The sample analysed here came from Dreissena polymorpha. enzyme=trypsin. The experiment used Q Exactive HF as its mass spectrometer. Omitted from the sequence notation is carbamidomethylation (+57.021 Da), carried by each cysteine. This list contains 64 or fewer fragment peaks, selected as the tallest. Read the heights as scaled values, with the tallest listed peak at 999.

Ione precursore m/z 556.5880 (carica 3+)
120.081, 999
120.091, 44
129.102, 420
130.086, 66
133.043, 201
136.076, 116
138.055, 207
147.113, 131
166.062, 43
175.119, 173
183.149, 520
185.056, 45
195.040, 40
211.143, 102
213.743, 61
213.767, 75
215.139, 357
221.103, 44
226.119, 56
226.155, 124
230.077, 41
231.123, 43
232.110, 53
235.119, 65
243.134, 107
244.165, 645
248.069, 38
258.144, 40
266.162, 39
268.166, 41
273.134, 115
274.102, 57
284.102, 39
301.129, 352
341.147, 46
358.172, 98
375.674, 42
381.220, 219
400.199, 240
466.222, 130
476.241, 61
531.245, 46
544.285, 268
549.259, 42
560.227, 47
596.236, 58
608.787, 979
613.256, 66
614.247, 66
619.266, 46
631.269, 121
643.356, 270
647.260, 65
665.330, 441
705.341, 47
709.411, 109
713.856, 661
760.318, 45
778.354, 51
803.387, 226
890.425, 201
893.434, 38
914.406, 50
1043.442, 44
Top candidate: DNKDGTFSCVYHPK
Match probability: 0.99
Lower-ranked matches: -
Error: +0.7 ppm; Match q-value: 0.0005; Protein's organism: Dreissena polymorpha; Precursor neutral mass: 1666.742 Da
Annotation: {"120.08": "imm F", "244.17": "y2", "129.10": "y1-H2O", "643.36": "y5", "544.29": "y4", "400.20": "internal VYH", "803.39": "y6", "381.22": "y3", "890.43": "y7", "133.04": "imm C(cam)", "147.11": "y1", "226.16": "y2-H2O", "631.27": "b6", "136.08": "imm Y", "358.17": "b3", "130.09": "y1-NH3", "614.25": "b6-NH3", "613.26": "b6-H2O", "274.10": "internal DGT", "560.23": "internal CVYH", "341.15": "b3-NH3", "230.08": "b2"}